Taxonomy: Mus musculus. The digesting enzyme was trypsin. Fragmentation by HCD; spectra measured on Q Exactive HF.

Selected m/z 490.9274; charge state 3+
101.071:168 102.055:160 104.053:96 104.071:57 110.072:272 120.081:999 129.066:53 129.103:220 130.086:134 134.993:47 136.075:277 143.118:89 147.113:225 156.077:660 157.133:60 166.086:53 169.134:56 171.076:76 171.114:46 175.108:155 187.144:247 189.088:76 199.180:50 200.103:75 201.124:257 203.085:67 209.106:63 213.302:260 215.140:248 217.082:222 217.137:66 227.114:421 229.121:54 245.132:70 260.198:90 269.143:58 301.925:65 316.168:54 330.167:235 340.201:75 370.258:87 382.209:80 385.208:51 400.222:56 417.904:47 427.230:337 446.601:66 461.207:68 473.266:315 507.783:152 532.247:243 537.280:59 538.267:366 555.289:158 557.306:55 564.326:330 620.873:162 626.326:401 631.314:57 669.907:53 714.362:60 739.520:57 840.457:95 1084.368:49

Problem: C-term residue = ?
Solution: Histidine, i.e. H.

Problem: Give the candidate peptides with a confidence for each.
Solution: TDLMAVTLAQSLAH
Reliability: confident, 99%

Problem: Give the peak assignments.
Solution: [(156.077, "y1"), (227.114, "y2"), (626.326, "y6"), (538.267, "y5-17"), (427.230, "y4"), (110.072, "imm H"), (532.247, "b5"), (330.167, "b3"), (217.082, "b2"), (101.071, "imm Q"), (555.289, "y5"), (104.053, "imm M"), (840.457, "y8"), (189.088, "a2"), (340.201, "y3"), (461.207, "b4"), (209.106, "y2-18"), (537.280, "y5-18"), (269.143, "y5-18(2+)"), (631.314, "b6"), (400.222, "internal LAQS"), (316.168, "internal LMA")]

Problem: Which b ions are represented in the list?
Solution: b2, b3, b4, b5 and b6.

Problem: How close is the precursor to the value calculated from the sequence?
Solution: Using the theoretical m/z of 490.9255, one obtains an error of +3.8 ppm.